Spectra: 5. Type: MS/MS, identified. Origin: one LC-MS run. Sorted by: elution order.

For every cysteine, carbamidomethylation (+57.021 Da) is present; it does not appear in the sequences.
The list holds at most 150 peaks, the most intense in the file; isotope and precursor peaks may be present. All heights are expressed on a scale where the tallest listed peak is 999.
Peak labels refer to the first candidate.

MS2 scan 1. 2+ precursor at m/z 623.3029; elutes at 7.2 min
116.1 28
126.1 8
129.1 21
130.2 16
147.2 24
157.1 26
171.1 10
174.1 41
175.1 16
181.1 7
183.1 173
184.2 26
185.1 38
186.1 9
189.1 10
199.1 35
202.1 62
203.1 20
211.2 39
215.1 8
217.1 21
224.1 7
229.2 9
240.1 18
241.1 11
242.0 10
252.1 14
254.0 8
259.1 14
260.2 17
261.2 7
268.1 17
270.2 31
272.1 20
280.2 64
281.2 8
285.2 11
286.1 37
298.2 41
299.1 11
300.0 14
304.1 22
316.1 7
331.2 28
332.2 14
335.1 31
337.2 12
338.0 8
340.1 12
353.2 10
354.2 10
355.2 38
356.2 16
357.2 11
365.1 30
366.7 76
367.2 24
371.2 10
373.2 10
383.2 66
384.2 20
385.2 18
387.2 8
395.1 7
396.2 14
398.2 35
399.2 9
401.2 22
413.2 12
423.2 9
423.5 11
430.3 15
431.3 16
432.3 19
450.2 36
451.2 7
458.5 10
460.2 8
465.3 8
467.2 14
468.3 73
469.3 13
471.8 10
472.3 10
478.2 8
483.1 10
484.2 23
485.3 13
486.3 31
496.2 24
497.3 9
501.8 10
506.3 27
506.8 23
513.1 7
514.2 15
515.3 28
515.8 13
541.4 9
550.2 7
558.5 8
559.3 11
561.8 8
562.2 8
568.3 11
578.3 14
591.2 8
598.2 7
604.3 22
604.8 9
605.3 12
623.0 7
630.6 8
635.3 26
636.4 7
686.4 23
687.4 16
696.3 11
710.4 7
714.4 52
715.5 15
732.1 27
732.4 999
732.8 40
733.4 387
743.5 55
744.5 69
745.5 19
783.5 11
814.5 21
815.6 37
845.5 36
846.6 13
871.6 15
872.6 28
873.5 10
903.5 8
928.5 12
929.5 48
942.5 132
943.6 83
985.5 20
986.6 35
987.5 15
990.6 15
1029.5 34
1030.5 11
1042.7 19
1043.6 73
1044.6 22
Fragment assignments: 129.1 is y1-H2O, 147.2 is y1, 199.1 is b2-H2O, 217.1 is b2, 286.1 is b3-H2O, 304.1 is b3, 383.2 is b4-H2O, 401.2 is b4, 450.2 is y4, 451.2 is y4 13C, 486.3 is a5, 515.3 is y10²⁺, 635.3 is y6, 636.4 is y6 13C, 714.4 is y7-H2O, 715.5 is y7-H2O 13C, 732.4 is y7, 845.5 is y8, 846.6 is y8 13C, 942.5 is y9, 943.6 is y9 13C, 1029.5 is y10, 1030.5 is y10 13C
Proposed peptides: {"ESSPIPGQDSTK": "near certain, 99%"}
Theoretical neutral mass: 1244.5885 Da
Bonds covered: 7 of 11

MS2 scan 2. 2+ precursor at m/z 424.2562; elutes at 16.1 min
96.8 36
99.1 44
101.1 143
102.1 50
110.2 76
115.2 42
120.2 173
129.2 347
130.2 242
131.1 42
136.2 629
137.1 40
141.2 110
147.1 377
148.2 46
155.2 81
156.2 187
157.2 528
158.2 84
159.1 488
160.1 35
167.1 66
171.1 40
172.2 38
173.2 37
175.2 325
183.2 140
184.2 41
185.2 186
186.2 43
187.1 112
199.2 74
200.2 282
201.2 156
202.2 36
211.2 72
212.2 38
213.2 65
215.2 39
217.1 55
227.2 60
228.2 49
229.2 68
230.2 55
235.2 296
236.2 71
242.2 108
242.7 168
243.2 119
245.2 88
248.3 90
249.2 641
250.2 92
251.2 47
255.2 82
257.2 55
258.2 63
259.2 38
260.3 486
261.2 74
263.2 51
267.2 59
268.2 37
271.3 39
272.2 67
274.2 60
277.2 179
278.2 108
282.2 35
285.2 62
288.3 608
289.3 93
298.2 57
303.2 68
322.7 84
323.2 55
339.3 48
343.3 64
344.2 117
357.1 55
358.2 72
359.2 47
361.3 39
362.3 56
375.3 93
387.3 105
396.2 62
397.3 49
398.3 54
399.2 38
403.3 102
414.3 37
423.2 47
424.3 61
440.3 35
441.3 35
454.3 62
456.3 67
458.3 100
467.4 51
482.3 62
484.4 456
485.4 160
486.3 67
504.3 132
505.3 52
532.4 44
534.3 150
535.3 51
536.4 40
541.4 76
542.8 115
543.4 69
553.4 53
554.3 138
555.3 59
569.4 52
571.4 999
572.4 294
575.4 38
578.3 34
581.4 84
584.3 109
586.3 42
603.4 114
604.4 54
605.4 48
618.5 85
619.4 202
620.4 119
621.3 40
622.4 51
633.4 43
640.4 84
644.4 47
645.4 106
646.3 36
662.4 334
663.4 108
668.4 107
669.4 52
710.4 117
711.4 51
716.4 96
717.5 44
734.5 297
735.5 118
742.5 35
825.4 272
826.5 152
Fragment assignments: 136.2 is Imm-Y, 157.2 is y1-H2O, 175.2 is y1, 242.7 is y4²⁺, 249.2 is a2, 257.2 is y2-NH3, 274.2 is y2, 277.2 is b2, 387.3 is y3, 467.4 is y4-NH3, 484.4 is y4, 485.4 is y4 13C, 554.3 is y5-NH3, 555.3 is y5-NH3 13C, 571.4 is y5, 572.4 is y5 13C, 716.4 is y6-H2O, 734.5 is y6, 735.5 is y6 13C
Proposed peptides: {"LYSPIVR": "near certain, 99%"}
Theoretical neutral mass: 846.4963 Da
Bonds covered: 6 of 6

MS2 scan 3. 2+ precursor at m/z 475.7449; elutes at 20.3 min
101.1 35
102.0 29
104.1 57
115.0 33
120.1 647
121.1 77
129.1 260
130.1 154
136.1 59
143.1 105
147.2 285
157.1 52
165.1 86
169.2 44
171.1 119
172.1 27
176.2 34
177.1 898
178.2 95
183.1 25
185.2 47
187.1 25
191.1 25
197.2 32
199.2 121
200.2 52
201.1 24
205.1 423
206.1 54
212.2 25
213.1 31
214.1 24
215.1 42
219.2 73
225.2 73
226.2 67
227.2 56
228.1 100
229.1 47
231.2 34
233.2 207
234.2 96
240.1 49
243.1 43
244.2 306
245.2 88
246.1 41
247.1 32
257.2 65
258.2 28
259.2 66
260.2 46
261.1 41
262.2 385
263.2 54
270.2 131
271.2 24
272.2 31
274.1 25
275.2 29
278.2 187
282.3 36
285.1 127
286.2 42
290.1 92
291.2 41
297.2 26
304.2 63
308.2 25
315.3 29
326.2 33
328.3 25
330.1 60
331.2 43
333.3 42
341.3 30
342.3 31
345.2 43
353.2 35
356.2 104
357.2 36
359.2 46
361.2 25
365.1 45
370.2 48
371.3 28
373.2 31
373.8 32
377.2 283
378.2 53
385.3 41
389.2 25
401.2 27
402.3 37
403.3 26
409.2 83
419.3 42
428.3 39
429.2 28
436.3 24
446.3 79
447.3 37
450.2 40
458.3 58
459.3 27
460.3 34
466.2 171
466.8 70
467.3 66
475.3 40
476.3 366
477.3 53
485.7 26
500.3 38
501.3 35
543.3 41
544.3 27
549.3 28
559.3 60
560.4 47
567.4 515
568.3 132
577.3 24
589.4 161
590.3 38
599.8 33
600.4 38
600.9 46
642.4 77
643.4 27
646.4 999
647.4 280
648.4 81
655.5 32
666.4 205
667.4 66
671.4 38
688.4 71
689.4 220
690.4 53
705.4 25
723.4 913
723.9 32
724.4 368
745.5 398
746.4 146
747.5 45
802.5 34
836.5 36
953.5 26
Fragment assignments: 104.1 is Imm-M, 115.0 is b2, 129.1 is y1-H2O, 147.2 is y1, 228.1 is b3, 257.2 is a4, 278.2 is y2, 285.1 is b4, 356.2 is a5, 409.2 is y3, 466.2 is y4, 549.3 is y5-H2O, 567.4 is y5, 568.3 is y5 13C, 666.4 is y6, 667.4 is y6 13C, 705.4 is y7-H2O, 723.4 is y7, 836.5 is y8
Proposed peptides: {"GGLGVTGMMK": "near certain, 99%"}
Theoretical neutral mass: 949.4725 Da
Bonds covered: 8 of 9

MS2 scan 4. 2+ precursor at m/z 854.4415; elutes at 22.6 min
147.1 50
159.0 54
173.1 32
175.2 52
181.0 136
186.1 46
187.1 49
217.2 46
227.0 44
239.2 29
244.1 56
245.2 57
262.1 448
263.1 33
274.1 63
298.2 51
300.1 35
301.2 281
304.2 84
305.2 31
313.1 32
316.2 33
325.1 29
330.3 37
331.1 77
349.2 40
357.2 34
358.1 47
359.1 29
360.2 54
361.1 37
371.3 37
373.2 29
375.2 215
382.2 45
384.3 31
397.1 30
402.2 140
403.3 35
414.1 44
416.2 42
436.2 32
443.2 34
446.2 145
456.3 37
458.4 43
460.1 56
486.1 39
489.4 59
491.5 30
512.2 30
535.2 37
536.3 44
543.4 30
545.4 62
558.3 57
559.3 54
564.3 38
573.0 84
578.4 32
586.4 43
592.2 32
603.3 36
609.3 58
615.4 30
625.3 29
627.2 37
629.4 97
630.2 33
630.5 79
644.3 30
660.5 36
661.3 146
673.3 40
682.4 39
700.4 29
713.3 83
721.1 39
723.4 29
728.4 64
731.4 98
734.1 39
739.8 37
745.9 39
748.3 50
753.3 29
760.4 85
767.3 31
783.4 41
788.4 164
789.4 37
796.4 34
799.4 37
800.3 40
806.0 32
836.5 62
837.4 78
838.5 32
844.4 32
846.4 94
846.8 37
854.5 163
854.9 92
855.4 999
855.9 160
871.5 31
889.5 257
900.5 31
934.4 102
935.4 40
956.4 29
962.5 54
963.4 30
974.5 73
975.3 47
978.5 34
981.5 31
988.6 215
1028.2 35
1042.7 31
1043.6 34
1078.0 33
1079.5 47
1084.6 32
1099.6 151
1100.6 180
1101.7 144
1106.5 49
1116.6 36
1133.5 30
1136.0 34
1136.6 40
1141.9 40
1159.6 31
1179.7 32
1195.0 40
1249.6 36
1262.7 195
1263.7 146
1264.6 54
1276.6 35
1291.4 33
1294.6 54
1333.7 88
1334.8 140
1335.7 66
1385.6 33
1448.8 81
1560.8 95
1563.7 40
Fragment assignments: 147.1 is y1, 186.1 is y2-H2O, 187.1 is y2-NH3, 244.1 is b2-H2O, 262.1 is b2, 301.2 is y3, 357.2 is b3-H2O, 358.1 is b3-NH3, 375.2 is b3, 384.3 is y4-H2O, 402.2 is y4, 403.3 is y4 13C, 446.2 is b4, 558.3 is y6, 592.2 is b5-NH3, 609.3 is b5, 629.4 is y7, 728.4 is y8, 767.3 is b7, 962.5 is b9-H2O, 1042.7 is y11, 1079.5 is b10, 1099.6 is y12, 1133.5 is b11-NH3, 1262.7 is y13, 1263.7 is y13 13C, 1333.7 is y14
Proposed peptides: {"NM(+15.99)IAYGTNVVAGVTPGK": "near certain, 99%"}
Theoretical neutral mass: 1706.8662 Da
Bonds covered: 12 of 16

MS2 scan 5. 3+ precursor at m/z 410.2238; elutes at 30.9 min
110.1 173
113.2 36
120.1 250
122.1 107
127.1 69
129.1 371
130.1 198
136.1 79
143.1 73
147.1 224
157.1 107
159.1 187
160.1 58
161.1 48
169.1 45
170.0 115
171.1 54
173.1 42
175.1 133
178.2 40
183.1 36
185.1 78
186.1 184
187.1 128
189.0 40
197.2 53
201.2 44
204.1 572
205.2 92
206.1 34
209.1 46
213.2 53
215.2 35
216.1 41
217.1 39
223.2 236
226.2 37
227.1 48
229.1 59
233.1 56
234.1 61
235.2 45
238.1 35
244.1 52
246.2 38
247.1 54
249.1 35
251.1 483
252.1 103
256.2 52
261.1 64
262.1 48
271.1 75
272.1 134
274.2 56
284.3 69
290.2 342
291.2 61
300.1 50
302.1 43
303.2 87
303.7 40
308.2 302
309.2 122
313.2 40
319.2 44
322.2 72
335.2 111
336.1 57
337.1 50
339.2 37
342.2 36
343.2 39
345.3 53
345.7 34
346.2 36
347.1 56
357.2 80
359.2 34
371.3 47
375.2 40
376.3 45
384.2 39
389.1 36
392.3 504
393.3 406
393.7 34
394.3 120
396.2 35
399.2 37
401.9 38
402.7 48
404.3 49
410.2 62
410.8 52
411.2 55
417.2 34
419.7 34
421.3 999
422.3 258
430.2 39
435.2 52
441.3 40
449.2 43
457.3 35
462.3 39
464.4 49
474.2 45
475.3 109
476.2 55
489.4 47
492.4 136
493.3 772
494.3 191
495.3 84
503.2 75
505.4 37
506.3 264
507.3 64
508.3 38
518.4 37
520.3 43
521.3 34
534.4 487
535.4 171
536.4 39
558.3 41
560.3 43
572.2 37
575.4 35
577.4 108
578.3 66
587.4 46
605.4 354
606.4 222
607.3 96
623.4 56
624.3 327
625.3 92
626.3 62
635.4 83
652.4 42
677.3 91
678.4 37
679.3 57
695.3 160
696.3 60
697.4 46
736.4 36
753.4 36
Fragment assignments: 110.1 is Imm-H, 129.1 is y1-H2O, 147.1 is y1, 186.1 is y2-H2O, 204.1 is y2, 223.2 is a2, 251.1 is b2, 290.2 is b3-H2O, 303.2 is b6²⁺, 308.2 is b3, 335.2 is y3, 392.3 is y4, 421.3 is b4, 422.3 is b4 13C, 475.3 is y5-H2O, 493.3 is y5, 494.3 is y5 13C, 506.3 is a5, 534.4 is b5, 535.4 is b5 13C, 605.4 is b6, 624.3 is y6, 625.3 is y6 13C, 677.3 is y7-H2O, 678.4 is y7-H2O 13C, 695.3 is y7, 696.3 is y7 13C, 736.4 is b7
Proposed peptides: {"HLGILAMTGMGK": "near certain, 99%"}
Theoretical neutral mass: 1227.6468 Da
Bonds covered: 10 of 11

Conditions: Origin (species): Nitrosopumilus maritimus SCM1. Protease used: trypsin. Data were collected on Orbitrap Fusion. Fragment m/z values are accurate only to about 0.5.